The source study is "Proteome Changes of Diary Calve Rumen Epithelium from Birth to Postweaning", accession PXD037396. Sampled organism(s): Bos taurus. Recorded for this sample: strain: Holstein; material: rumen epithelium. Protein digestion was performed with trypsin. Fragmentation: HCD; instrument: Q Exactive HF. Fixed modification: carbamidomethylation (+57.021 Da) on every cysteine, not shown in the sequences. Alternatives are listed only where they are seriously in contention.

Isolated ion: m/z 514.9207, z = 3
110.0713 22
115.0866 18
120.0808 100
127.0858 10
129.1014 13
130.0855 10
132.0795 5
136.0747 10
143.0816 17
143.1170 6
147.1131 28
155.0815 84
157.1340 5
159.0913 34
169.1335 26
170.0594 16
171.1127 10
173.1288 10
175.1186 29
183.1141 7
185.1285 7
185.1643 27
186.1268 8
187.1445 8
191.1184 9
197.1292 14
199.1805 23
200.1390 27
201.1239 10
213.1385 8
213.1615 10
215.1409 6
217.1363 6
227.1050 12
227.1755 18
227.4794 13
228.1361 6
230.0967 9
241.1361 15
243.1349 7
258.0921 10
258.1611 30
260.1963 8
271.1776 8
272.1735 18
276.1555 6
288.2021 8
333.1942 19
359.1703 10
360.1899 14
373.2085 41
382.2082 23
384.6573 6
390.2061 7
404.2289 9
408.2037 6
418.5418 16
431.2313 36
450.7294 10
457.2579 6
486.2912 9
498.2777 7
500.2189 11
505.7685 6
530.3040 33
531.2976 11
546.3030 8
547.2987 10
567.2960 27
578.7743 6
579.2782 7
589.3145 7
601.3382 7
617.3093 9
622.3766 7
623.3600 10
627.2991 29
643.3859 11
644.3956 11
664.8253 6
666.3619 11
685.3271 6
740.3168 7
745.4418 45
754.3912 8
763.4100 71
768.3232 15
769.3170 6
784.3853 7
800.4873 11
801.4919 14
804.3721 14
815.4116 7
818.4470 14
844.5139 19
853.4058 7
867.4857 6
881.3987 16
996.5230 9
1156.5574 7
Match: AAFPCELMHLPEK
Match probability: 99%
Mods: only the fixed ones
Elemental formula: C69H107N17O19S2
Calculated mass: 1541.7371 Da
Precursor mass error: +2.1 ppm
Matched intensity: 24%
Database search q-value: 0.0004
Source protein: Epoxide hydrolase 1 (EPHX1, A0A3Q1M9R4)
Taxon: Bos taurus
Precursor neutral mass: 1541.740 Da
Peptide ends: one end was not made by the enzyme
Identified fragments: {"y1": 147.1131, "y2": 276.1555, "y3": 373.2085, "y4": 486.2912, "y5": 623.3600, "y6": 754.3912, "y7": 867.4857, "y8": 996.5230, "y9": 1156.5574, "y9^2+": 578.7743, "y10^2+": 627.2991, "y10^3+": 418.5418, "b2": 143.0816, "y1-18": 129.1014, "y1-17": 130.0855, "a2": 115.0866, "internal PCEL": 500.2189, "Imm-H": 110.0713, "Imm-F": 120.0808, "y9^2+ isotope": 579.2782}